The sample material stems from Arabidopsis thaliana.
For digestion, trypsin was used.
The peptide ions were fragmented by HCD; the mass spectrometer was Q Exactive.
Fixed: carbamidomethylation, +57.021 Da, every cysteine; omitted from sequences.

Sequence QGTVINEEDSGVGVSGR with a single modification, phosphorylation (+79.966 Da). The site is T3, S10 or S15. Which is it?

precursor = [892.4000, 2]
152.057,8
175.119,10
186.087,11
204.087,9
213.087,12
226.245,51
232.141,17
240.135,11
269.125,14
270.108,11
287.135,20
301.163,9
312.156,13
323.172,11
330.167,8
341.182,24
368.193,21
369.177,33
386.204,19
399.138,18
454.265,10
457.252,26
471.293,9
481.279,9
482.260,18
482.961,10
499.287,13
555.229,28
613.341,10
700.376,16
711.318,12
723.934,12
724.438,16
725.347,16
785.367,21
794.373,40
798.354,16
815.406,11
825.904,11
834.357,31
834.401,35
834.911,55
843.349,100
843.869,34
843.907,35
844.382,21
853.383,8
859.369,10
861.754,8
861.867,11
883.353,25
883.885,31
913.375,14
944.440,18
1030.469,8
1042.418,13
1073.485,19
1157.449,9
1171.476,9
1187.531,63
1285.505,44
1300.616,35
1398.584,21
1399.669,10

QGTVINEEDSGVGVS[Phospho]GR, modified at S15. Take y3 at 399.138, y5 at 555.229 and y7 at 711.318: this evidence fits S15 and not S10. y5 at 555.229, y12 at 1285.505 and y13 at 1398.584 will fit S15 but will not fit T3.

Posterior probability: 0.99
Assigned peaks: y1 at 175.119, b2 at 186.087, y2 at 232.141, b3-H2O at 269.125, b3-NH3 at 270.108, b3 at 287.135, y3-H3PO4 at 301.163, b4-H2O at 368.193, b4-NH3 at 369.177, b4 at 386.204, y3 at 399.138, y5-H3PO4 at 457.252, a5 at 471.293, b5-H2O at 481.279, b5-NH3 at 482.260, b5 at 499.287, y5 at 555.229, y8-H3PO4 at 700.376, y7 at 711.318, b7-NH3 at 725.347, y8 at 798.354, y9-H3PO4 at 815.406, parent-NH3++ at 883.885, y9 at 913.375, y10-H3PO4 at 944.440, y10 at 1042.418, b10 at 1073.485, y12-H3PO4 at 1187.531, y12 at 1285.505, y13-H3PO4 at 1300.616, y13 at 1398.584, y14-H3PO4 at 1399.669